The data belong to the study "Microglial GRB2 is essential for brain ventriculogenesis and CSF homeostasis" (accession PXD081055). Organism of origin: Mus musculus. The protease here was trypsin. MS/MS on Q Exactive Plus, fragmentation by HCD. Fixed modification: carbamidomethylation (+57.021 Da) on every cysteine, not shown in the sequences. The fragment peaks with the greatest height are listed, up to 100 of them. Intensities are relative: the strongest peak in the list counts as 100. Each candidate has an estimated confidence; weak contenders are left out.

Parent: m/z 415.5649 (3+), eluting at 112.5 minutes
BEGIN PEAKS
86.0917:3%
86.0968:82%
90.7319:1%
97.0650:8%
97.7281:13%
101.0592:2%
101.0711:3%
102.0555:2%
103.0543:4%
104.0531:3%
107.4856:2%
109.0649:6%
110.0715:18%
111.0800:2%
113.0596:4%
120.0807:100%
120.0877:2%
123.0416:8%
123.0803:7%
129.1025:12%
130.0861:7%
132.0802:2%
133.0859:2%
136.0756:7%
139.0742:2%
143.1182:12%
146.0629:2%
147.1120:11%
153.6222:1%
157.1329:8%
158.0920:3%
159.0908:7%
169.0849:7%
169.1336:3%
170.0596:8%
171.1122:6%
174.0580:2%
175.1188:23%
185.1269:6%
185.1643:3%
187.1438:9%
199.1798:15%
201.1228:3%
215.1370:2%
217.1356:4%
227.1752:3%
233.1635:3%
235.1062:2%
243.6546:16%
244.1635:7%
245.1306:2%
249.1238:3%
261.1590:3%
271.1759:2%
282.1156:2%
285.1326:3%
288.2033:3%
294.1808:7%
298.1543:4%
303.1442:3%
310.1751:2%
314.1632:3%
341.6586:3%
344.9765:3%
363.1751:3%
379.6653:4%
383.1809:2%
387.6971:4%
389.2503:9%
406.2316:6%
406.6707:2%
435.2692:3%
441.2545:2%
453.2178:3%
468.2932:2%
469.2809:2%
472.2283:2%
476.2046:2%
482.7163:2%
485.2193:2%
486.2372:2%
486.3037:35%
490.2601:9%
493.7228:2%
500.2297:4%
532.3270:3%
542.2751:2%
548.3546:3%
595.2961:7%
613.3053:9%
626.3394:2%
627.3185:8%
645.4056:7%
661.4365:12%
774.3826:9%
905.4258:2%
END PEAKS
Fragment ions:
175.1188,y1
490.2601,y4
627.3185,y5
314.1632,y5^2+
774.3826,y6
387.6971,y6^2+
905.4258,y7
453.2178,y7^2+
227.1752,b2
158.0920,y1-NH3
199.1798,a2
201.1228,internal SL
217.1356,internal LM-CO
245.1306,internal LM
285.1326,internal FH
86.0968,immonium L/I
104.0531,immonium M
110.0715,immonium H
120.0807,immonium F
Putative IDs:
#1 LLLMFHSLDR - 0.98
PTMs: none
Chemical formula: C57H93N15O14S
Calculated mass: 1243.6747 Da
Error: -1.5 ppm
Intensity explained: 44%
Species: Mus musculus
Measured neutral mass: 1243.673 Da
Order taken from the database: S7-D9